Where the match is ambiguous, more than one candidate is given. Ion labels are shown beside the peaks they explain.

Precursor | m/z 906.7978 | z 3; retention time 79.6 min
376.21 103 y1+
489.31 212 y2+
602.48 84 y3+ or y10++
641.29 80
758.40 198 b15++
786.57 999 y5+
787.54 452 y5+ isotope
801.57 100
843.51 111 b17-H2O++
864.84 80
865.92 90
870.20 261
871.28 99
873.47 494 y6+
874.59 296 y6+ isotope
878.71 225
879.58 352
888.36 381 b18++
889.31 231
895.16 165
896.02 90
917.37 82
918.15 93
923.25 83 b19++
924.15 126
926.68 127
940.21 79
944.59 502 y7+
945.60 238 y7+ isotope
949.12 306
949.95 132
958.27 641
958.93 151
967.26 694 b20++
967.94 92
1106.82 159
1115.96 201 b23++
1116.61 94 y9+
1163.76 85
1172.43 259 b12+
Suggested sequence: SSSSSSQPEHSAMLVSTAASPSLIK(+229.16) 90%
Modified residues: a TMT 6/10/11-plex tag on K25
Precursor error: -1.1 ppm
Matched intensity: 58%
Backbone bonds with an ion: 8 of 24
Protein's organism: Homo sapiens
Neutral mass: 2717.372 Da

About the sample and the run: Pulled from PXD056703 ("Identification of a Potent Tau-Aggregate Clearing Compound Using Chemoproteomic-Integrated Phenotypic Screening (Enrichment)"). Biological source: Homo sapiens. Recorded for this sample: strain: SH-SY5Y; material: cell lysate; extract: streptavidin enrichment of probe-labelled proteins. Protease used: trypsin. The measurements used Orbitrap Fusion Lumos as the mass spectrometer and CID for fragmentation. Low-resolution MS/MS; allow 0.5 m/z on fragment masses.